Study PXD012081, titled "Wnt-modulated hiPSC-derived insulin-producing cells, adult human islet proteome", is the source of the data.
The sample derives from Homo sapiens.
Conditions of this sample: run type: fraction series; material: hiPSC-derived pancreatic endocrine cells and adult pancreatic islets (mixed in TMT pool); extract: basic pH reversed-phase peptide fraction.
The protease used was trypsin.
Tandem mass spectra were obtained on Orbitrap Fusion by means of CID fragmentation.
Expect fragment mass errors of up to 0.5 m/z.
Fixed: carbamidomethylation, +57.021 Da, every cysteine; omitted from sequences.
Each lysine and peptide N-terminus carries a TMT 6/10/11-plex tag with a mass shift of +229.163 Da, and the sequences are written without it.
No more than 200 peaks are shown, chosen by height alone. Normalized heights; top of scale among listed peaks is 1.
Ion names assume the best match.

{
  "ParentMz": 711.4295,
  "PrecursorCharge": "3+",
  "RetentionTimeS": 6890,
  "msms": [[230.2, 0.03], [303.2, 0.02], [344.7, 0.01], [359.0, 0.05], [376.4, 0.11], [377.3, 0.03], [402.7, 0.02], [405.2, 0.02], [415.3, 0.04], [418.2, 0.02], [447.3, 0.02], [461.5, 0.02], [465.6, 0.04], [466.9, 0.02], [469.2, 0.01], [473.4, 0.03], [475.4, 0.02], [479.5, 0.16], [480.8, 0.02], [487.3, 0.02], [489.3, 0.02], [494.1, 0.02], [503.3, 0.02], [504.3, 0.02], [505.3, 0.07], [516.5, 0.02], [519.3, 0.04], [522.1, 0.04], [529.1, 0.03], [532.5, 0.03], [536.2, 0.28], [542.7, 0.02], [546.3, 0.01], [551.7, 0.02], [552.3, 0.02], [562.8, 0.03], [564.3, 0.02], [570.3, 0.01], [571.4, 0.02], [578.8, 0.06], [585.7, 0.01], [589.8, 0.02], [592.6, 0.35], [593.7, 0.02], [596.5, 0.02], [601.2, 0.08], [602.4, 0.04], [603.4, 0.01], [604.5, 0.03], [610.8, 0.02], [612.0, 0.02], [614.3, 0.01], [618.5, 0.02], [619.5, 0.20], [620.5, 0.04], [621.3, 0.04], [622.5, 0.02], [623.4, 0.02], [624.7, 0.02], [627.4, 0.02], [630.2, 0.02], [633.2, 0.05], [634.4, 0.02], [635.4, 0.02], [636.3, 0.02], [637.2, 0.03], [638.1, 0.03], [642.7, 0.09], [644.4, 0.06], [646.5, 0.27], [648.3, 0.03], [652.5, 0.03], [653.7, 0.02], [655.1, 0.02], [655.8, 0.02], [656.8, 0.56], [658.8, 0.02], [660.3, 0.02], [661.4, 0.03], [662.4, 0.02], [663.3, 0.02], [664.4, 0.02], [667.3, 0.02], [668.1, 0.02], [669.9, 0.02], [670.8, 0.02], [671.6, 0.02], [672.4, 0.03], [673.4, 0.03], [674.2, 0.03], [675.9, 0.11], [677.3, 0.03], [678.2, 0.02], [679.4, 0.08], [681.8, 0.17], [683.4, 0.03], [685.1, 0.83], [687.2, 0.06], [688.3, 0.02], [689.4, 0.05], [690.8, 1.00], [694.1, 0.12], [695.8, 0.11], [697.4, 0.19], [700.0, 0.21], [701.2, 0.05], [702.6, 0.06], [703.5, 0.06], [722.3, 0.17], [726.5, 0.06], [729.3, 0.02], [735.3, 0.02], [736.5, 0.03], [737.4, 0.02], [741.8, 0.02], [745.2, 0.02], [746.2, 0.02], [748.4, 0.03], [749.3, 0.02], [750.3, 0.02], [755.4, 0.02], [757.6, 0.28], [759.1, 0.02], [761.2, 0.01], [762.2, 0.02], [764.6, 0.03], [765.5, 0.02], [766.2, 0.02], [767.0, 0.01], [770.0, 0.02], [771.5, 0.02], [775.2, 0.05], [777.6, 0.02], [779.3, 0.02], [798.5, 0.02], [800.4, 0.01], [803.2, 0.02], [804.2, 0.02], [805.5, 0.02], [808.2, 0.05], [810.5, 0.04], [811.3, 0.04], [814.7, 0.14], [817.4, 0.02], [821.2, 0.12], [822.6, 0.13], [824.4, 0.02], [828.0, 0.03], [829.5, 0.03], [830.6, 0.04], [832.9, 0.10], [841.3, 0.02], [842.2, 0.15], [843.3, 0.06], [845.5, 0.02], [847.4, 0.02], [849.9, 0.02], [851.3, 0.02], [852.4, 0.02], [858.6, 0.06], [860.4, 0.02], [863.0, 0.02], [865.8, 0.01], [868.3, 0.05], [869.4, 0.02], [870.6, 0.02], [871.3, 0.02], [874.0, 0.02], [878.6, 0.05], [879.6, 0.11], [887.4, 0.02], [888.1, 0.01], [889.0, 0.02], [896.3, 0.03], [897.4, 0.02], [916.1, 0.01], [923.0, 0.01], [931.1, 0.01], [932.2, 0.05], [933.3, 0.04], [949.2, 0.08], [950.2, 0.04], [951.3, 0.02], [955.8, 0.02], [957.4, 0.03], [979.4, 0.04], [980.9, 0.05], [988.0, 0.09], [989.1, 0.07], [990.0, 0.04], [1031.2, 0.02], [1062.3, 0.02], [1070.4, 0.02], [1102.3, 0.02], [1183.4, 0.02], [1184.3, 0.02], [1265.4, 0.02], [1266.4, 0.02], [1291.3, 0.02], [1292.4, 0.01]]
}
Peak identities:
376.4,y(1)
505.3,y(2)
619.5,y(3)
690.8,y(4)
479.5,b(4)²⁺
536.2,b(5)²⁺
592.6,b(6)²⁺
656.8,b(7)²⁺
722.3,b(8)²⁺
757.6,b(9)²⁺
814.7,b(10)²⁺
700.0,y(10)-H2O²⁺
377.3,y(1) isotope
620.5,y(3) isotope
Top hit: KEIQLLQMANEK (prob. 99%)
Elemental formula: C86[13C]12H169N20[15N]3O26S; Intensity explained: 33%; Bonds covered: 8 of 11; Species: Homo sapiens; Measured neutral mass: 2131.267 Da; Residues whose order the peaks leave open: K1-Q4